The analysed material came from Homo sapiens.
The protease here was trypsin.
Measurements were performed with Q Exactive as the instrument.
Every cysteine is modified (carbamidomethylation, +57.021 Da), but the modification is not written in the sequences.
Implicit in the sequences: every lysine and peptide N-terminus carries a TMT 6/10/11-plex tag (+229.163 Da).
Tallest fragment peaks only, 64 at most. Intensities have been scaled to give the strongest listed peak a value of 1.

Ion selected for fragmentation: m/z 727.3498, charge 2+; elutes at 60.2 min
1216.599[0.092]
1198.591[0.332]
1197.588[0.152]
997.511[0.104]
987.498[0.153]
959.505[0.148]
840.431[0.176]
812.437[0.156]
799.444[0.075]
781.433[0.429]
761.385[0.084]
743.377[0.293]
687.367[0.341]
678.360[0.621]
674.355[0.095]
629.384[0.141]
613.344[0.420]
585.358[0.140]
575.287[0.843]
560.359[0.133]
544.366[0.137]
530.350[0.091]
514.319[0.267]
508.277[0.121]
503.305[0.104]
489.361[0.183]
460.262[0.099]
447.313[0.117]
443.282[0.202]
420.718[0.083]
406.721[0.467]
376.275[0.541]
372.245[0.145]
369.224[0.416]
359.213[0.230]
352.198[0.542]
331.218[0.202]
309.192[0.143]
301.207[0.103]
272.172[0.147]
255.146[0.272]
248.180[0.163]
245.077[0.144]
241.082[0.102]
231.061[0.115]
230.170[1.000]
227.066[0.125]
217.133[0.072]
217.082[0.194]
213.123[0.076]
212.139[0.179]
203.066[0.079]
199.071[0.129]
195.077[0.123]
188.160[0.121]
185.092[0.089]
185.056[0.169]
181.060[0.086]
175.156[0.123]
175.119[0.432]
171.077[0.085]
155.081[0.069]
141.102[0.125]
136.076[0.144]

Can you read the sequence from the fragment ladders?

The neutral mass calculated from the precursor m/z 727.3498 and charge 2+ is 1452.685 Da.

y ladder from the C-terminus, baseline water + proton = 19.018:
y1 175.119: +156.101 = R
y2 272.172: +97.053 = P
y3 369.224: +97.052 = P
y5 613.344: +244.120 = perhaps F + P, or L/I + M (order unknown)
From: last y ion; to: whole peptide (MH+); difference: 840.35 = an unread stretch

b ions, from the N-terminus, starting at a proton (1.007):
b1 359.213: +358.206 = E with the terminal +229.16
b2 460.262: +101.049 = T
b3 575.287: +115.025 = D
b4 674.355: +99.068 = V

Joining the ladders at b 674.355 and y 613.344: 167.00 = S(+79.97)

Partial sequence: ETDVS(ph){244.120}PPR.

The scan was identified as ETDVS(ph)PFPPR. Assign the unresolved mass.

Gap 244.120 -> PF (244.121)
The whole peptide comes to 1452.685 Da, against 1452.685 measured.

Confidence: confident
Peaks accounted for: 175.12 y1, 199.07 int(TD-H2O), 217.08 int(TD), 230.17 cleaved tag, 255.15 y2-NH3, 272.17 y2, 331.22 a1, 352.20 y3-NH3, 359.21 b1, 369.22 y3, 460.26 b2, 575.29 b3, 613.34 y5, 674.36 b4, 678.36 precursor-H3PO4^2+, 743.38 b5-H3PO4, 781.43 y7-H3PO4, 840.43 b6-H3PO4, 987.50 b7-H3PO4, 997.51 y9-H3PO4